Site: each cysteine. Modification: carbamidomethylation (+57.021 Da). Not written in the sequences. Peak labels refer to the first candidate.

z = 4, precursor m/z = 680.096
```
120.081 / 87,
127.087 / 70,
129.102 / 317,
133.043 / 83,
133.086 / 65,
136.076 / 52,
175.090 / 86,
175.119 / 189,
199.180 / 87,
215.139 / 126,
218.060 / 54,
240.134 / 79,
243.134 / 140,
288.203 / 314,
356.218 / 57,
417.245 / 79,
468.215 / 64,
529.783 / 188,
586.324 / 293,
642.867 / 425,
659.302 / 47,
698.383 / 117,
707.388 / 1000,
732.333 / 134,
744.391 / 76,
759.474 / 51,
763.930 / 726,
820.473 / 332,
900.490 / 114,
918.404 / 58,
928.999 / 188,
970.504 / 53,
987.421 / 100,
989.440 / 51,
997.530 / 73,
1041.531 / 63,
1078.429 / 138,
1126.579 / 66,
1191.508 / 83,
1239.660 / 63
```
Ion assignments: 175.119 -> y1 +R | 288.203 -> y2 +I | 417.245 -> y3 +E | 744.391 -> y6 +TPE | 900.490 -> y7 +R | 529.783 -> y9²⁺ +AS | 586.324 -> y10²⁺ +L | 642.867 -> y11²⁺ +I | 707.388 -> y12²⁺ +E | 763.930 -> y13²⁺ +I | 820.473 -> y14²⁺ +L | 928.999 -> y16²⁺ +GC | 732.333 -> b8 | 918.404 -> b10 +EG | 1078.429 -> b11 +C | 1191.508 -> b12 +L | 970.504 -> y8-NH3 | 1041.531 -> y9-NH3 | 698.383 -> y12-H2O²⁺ | 175.090 -> a2 | 215.139 -> IE-CO internal | 218.060 -> GC internal | 243.134 -> IE internal | 356.218 -> LIE internal | 133.043 -> imm C(cam)
Plausible peptides:
- AMKGAGTDEGCLIEILASRTPEEIR (very strong)
Modifications: only the fixed ones
Chemical formula: C113H193N33O40S2
Theoretical neutral mass: 2716.3524 Da
Cleavages seen: 14 of 24
Taxon: Homo sapiens
Precursor neutral mass: 2716.355 Da
Residues the ladder does not order: A1-D8, A17-S18, T20-E22

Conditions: Sample from Homo sapiens. Protease for the digest: trypsin. Dissociation method: HCD.